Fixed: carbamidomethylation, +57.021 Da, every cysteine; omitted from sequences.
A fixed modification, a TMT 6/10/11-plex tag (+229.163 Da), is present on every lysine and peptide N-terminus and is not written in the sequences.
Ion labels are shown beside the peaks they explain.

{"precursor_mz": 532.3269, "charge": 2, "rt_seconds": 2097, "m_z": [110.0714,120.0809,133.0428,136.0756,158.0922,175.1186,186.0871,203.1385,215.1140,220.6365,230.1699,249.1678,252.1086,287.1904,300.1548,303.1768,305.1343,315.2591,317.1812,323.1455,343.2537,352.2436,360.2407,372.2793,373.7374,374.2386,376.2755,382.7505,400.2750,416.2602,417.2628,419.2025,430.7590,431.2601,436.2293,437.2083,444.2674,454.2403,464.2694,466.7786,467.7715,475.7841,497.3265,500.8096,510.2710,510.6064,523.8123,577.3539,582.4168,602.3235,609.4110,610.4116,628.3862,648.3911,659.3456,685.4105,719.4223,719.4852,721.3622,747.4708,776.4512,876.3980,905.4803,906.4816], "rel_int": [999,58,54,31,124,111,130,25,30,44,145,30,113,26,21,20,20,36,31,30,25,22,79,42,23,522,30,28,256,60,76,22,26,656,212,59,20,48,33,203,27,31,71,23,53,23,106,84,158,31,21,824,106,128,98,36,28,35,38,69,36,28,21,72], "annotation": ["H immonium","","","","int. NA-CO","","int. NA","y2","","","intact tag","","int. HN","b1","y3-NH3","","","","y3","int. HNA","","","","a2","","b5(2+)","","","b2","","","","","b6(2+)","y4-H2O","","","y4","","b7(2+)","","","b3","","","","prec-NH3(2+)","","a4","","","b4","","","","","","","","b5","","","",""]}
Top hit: GLPLHNAL
Confidence: near certain, 99%
Molecular formula: C46[13C]4H83N12[15N]O12; Theoretical neutral mass: 1062.6389 Da; Matched intensity: 72%; Bond coverage: 7 of 7; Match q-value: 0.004; Peptide ends: one end was not made by the enzyme; Order taken from the database: none

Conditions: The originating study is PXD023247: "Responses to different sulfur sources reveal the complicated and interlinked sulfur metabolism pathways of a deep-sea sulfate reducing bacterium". Organism of origin: Oceanidesulfovibrio marinus. Recorded for this sample: run type: fraction series; strain: CS1; material: cells. Digest: trypsin. Note that the data were acquired on Q Exactive Plus with HCD fragmentation.